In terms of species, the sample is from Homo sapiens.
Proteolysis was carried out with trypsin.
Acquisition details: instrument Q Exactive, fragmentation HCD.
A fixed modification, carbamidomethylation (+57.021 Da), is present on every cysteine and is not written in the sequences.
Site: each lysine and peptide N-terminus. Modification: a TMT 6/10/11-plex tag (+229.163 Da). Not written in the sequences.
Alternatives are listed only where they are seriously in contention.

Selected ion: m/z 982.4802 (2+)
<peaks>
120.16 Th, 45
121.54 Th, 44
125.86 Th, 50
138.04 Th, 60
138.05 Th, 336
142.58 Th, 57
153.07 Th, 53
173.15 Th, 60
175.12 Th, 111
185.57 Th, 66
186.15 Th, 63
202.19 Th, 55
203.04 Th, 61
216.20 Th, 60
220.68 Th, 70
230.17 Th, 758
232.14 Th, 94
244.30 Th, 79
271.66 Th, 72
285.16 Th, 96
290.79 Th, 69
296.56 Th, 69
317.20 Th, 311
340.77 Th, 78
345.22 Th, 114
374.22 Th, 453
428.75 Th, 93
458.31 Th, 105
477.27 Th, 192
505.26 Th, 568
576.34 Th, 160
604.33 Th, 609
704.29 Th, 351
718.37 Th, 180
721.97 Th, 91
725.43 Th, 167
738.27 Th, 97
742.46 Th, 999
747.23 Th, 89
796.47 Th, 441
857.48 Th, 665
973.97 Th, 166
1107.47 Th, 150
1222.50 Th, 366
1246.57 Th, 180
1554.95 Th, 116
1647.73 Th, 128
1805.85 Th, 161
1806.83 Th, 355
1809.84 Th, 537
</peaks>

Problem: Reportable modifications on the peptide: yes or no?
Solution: No modifications to list.

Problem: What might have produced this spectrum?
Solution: {"SGMVNCNDDQGVLLGR": "confident, 99%"}

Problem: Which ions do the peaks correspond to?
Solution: 742.46 is y7, 230.17 is whole tag, 857.48 is y8, 604.33 is b4, 505.26 is b3, 374.22 is b2, 1222.50 is b9, 317.20 is b1, 477.27 is a3, 718.37 is b5, 1246.57 is y11, 725.43 is y7-NH3, 973.97 is p-NH3++, 576.34 is a4, 1107.47 is b8, 345.22 is y3, 175.12 is y1, 458.31 is y4, 285.16 is internal QGV, 232.14 is y2